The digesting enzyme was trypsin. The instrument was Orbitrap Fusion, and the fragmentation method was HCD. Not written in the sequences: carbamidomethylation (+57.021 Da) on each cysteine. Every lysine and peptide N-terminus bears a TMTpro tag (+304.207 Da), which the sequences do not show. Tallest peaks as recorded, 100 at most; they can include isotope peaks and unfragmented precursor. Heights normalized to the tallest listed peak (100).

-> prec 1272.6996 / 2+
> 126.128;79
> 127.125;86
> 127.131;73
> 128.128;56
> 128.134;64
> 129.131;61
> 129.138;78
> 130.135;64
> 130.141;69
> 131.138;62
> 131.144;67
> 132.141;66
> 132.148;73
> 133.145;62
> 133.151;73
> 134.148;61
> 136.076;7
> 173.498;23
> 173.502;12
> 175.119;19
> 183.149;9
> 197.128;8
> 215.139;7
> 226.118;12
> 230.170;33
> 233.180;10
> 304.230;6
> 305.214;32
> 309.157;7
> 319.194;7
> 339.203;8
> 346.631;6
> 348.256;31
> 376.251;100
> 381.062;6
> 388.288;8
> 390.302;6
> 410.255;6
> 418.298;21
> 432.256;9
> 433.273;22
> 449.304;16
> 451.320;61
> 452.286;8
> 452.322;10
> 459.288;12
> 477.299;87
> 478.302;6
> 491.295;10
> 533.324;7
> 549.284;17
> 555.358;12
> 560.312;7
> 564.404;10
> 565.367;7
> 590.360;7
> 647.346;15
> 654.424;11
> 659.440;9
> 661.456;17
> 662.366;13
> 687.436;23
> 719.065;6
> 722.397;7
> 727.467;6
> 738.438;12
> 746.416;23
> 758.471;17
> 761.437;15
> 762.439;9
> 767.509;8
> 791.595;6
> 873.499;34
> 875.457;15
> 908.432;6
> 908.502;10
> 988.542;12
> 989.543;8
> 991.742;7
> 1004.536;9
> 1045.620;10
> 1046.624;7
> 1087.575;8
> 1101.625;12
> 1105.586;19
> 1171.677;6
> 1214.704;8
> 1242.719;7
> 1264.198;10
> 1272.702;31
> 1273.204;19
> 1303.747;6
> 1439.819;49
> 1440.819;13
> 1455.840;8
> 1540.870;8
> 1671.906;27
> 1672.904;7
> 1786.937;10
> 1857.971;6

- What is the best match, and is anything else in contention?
  ATPLADMTPQLLLEVSQGLSR, secure

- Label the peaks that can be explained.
  175.119 = y1, 432.256 = y4, 560.312 = y5, 647.346 = y6, 746.416 = y7, 875.457 = y8, 988.542 = y9, 1101.625 = y10, 1214.704 = y11, 1439.819 = y13, 1540.870 = y14, 1671.906 = y15, 1786.937 = y16, 1857.971 = y17, 376.251 = b1, 477.299 = b2, 687.436 = b4, 758.471 = b5, 873.499 = b6, 1004.536 = b7, 1105.586 = b8, 459.288 = b2-H2O, 1087.575 = b8-H2O, 348.256 = a1, 449.304 = a2, 659.440 = a4, 1264.198 = p-NH3 2+, 1272.702 = p 2+, 226.118 = int. PQ, 339.203 = int. PQL, 452.286 = int. PQLL, 565.367 = int. PQLLL, 305.214 = whole tag, 126.128 = reporter ion, 127.125 = reporter ion, 127.131 = reporter ion, 128.128 = reporter ion, 128.134 = reporter ion, 129.131 = reporter ion, 129.138 = reporter ion, 130.135 = reporter ion, 130.141 = reporter ion, 131.138 = reporter ion, 131.144 = reporter ion, 132.141 = reporter ion, 132.148 = reporter ion, 133.145 = reporter ion, 133.151 = reporter ion, 134.148 = reporter ion, 478.302 = b2 isotope, 989.543 = y9 isotope, 1273.204 = p 2+ isotope, 1440.819 = y13 isotope, 1672.904 = y15 isotope

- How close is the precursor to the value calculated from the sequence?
  A theoretical m/z of 1272.7050 puts the error at -4.2 ppm.